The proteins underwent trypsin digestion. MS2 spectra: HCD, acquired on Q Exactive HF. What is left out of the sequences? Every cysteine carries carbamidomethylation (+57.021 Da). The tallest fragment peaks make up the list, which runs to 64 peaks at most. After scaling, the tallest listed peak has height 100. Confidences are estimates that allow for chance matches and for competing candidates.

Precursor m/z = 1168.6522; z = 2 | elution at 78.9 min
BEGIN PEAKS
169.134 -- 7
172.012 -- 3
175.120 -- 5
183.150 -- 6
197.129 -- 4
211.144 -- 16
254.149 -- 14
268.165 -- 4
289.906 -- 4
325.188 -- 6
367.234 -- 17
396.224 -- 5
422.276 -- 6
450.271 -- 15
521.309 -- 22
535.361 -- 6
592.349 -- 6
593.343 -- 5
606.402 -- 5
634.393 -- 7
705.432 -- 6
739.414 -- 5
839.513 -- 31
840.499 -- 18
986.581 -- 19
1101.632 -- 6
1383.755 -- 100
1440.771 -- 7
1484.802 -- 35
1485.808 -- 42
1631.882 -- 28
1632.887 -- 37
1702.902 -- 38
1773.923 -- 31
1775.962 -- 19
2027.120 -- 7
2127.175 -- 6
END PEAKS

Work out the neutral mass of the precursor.
M = (m/z − 1.00728) × 2 = 2335.290 Da.

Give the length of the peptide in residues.
It has 21 residues.

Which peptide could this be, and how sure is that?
{"LPVGPVAAFTPWNFPINQIVR": "99%"}

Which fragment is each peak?
169.134 -> internal PV-CO | 175.120 -> y1 | 183.150 -> a2 | 197.129 -> internal PV | 211.144 -> b2 | 254.149 -> internal PVG | 268.165 -> internal PVA | 325.188 -> internal PIN | 367.234 -> b4 | 450.271 -> internal PVGPV | 521.309 -> internal PVGPVA | 606.402 -> a7 | 634.393 -> b7 | 705.432 -> b8 | 839.513 -> y7 | 986.581 -> y8 | 1383.755 -> y11 | 1484.802 -> y12 | 1485.808 -> y12 isotope | 1631.882 -> y13 | 1632.887 -> y13 isotope | 1702.902 -> y14 | 1773.923 -> y15